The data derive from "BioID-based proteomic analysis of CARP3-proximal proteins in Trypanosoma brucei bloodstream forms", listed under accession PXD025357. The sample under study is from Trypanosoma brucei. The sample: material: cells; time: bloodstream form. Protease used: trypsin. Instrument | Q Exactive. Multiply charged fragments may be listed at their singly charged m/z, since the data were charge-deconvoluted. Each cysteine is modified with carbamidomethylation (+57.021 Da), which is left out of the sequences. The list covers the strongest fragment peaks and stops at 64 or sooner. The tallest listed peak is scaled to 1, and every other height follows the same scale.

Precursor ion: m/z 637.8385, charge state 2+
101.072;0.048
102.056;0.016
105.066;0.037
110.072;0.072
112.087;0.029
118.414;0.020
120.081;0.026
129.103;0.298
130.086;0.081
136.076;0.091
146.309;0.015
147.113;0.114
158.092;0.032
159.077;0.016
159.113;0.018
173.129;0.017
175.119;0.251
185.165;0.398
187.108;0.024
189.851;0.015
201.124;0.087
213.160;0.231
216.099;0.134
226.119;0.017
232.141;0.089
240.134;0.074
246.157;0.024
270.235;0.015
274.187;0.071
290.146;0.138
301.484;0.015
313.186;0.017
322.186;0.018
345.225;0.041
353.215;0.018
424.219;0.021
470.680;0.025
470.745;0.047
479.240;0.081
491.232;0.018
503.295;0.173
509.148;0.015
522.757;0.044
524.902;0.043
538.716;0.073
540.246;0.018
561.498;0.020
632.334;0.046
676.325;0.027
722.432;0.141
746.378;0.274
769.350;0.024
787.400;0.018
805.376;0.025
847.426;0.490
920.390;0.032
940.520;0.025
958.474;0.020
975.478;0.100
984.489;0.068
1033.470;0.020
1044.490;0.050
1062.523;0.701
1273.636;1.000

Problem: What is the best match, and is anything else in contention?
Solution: VLSQTNESALGR
Conf.: 99%

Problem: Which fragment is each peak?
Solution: immonium Q 101.072, immonium E 102.056, immonium R-NH3 112.087, y1-NH3 158.092, internal SA 159.077, internal LS-CO 173.129, y1 175.119, a2 185.165, internal LS 201.124, b2 213.160, internal SQ 216.099, y2 232.141, y3 345.225, y8²⁺ 424.219, y9-H2O²⁺ 479.240, y5 503.295, y10-H2O²⁺ 522.757, y6 632.334, y7 746.378, y8 847.426, y9 975.478, y10 1062.523

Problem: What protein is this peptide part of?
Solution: Mitochondrial carrier protein, putative (10C8.285, Q587G5), residues 153 to 164.

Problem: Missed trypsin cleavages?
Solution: Zero missed sites.